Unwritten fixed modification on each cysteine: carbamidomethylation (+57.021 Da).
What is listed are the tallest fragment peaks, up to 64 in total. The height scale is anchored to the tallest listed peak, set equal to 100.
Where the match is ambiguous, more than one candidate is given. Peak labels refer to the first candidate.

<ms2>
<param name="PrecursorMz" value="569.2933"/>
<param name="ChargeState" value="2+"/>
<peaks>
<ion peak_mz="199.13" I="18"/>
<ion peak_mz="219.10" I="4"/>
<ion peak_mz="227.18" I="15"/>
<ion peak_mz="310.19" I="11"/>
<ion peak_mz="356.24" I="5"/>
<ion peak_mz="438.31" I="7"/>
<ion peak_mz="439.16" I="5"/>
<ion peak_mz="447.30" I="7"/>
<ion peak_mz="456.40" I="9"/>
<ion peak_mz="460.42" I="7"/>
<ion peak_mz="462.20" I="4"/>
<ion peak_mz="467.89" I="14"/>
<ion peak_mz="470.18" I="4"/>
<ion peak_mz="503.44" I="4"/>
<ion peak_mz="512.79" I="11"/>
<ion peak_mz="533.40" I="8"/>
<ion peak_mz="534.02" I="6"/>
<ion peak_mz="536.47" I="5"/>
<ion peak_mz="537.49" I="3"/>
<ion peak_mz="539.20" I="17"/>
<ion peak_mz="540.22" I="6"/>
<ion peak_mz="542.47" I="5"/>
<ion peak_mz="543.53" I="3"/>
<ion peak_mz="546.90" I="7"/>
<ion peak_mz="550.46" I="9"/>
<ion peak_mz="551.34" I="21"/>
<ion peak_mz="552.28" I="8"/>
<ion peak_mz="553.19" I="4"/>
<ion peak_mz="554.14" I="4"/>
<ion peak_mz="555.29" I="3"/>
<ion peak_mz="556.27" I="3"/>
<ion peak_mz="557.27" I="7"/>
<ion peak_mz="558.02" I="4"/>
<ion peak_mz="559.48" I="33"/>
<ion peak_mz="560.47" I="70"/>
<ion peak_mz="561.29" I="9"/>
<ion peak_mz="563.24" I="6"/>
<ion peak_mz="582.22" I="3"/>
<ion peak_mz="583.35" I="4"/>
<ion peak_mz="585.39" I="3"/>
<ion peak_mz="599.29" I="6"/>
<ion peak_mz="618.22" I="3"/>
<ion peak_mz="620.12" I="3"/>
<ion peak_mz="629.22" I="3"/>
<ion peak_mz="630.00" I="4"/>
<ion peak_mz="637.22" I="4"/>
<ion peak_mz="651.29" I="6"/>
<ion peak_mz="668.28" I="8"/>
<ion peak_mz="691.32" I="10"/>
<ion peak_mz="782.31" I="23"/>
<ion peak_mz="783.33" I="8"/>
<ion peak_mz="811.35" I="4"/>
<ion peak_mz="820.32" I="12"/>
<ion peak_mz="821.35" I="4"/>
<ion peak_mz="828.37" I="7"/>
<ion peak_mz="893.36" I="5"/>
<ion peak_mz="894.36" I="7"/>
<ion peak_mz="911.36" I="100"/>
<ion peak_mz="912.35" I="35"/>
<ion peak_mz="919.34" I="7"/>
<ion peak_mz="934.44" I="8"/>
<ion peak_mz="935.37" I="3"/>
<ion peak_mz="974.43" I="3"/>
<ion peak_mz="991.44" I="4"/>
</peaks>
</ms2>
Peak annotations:
mz,ion
310.19,y2 +YK
438.31,y3 +Q
539.20,y4 +T
668.28,y5 +E
782.31,y6 +N
911.36,y7 +E
456.40,y7²⁺
512.79,y8²⁺ +I
227.18,b2 +LI
356.24,b3 +E
470.18,b4 +N
599.29,b5 +E
828.37,b7 +TQ
991.44,b8 +Y
651.29,y5-NH3
893.36,y7-H2O
894.36,y7-NH3
582.22,b5-NH3
811.35,b7-NH3
974.43,b8-NH3
199.13,a2
560.47,p-H2O²⁺
540.22,y4 iso1
783.33,y6 iso1
912.35,y7 iso1
Candidate: LIENETQYK
Chance of being right: 0.99
Could also be: none
Chemical formula: C50H80N12O18
Calculated mass: 1136.5714 Da
Explained intensity: 60%
Cleavages seen: 8 of 8
Residues the ladder does not order: none

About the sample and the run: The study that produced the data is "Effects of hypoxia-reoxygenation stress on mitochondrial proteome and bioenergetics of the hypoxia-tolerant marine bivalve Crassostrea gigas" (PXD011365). In terms of species, the sample is from Magallana gigas. Recorded for this sample: material: gill mitochondria; extract: phosphoprotein-enriched mitochondrial proteins. Proteins were digested with trypsin. MS2 resolution: low (0.5 m/z tolerance).